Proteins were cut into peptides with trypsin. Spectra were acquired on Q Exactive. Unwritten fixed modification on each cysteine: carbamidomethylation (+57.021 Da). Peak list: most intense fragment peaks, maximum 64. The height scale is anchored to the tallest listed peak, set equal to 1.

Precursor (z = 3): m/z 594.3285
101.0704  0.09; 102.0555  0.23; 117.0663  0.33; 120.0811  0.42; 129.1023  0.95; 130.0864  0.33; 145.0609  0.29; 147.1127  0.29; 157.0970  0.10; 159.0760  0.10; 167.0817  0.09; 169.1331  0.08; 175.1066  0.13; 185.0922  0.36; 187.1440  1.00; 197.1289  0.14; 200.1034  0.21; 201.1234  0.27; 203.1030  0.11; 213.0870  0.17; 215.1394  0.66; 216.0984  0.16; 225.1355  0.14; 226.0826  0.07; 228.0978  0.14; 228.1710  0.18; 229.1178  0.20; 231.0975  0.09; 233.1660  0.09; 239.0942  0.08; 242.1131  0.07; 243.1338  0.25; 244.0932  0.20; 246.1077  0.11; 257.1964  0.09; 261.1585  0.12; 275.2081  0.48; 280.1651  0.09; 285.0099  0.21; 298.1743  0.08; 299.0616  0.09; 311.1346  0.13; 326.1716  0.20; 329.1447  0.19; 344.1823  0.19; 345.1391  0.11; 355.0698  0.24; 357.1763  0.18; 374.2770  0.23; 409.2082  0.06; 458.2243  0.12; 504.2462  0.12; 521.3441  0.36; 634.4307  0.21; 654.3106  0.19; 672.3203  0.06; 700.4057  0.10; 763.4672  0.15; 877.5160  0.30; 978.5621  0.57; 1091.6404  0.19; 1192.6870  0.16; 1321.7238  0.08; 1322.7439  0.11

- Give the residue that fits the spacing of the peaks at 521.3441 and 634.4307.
  The difference is 113.0866, which corresponds to leucine or isoleucine (L/I), residue mass 113.0841.

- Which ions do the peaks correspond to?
  129.1023 (y1-H2O), 978.5621 (y8), 275.2081 (y2), 120.0811 (imm F), 521.3441 (y4), 130.0864 (y1-NH3), 117.0663 (a2), 877.5160 (y7), 145.0609 (b2), 147.1127 (y1), 102.0555 (imm E), 374.2770 (y3), 634.4307 (y5), 326.1716 (internal-TLE-H2O), 1091.6404 (y9), 344.1823 (internal-TLE), 329.1447 (b4-H2O), 357.1763 (internal-NEL), 1192.6870 (y10), 763.4672 (y6), 228.0978 (b3-H2O), 458.2243 (internal-LTNE), 504.2462 (internal-NELF), 246.1077 (b3), 345.1391 (internal-TNE), 257.1964 (y2-H2O), 1321.7238 (y11), 672.3203 (b7-H2O)

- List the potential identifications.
    SGTTLETLTNELFVKK (0.99)

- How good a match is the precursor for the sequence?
  m/z (calc) = 594.3279; error = +1.0 ppm.

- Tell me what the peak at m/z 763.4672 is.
  m/z 763.4672 is assigned as y6, that is, the last 6 residues (ELFVKK), charge 1+.